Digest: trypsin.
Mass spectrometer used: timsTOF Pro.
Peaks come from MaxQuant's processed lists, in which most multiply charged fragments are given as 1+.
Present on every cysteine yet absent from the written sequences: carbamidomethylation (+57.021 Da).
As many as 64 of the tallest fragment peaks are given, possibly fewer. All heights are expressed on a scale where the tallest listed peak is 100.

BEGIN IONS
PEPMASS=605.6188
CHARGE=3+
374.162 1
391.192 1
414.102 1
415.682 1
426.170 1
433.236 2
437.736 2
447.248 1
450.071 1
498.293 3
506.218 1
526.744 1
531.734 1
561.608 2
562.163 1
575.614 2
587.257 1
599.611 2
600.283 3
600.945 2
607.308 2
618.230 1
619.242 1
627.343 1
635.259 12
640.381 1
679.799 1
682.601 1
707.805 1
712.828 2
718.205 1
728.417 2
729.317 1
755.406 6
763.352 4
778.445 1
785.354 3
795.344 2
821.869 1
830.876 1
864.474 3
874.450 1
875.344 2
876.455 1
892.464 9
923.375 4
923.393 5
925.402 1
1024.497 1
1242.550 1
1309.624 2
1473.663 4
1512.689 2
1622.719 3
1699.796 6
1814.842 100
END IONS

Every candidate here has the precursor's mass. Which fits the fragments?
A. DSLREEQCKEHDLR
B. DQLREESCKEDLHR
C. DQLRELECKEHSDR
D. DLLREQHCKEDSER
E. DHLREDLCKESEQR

Final answer: D, DLLREQHCKEDSER.

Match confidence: high
Fragment ions:
y3 +SER: 391.192
y4 +D: 506.218
y5 +E: 635.259
y6 +K: 763.352
y7 +C: 923.393
y11: 1473.663
y13 +LL: 1699.796
b4: 498.293
b5 +E: 627.343
b6 +Q: 755.406
b7 +H: 892.464
b8^2 +C: 526.744
b10 +KE: 1309.624
b11^2 +D: 712.828
y3-NH3: 374.162
y5-NH3: 618.230
y12-NH3^2: 785.354
b7-H2O: 874.450
b7-H2O^2: 437.736
b13-H2O: 1622.719
parent-H2O^3: 599.611
parent: 1814.842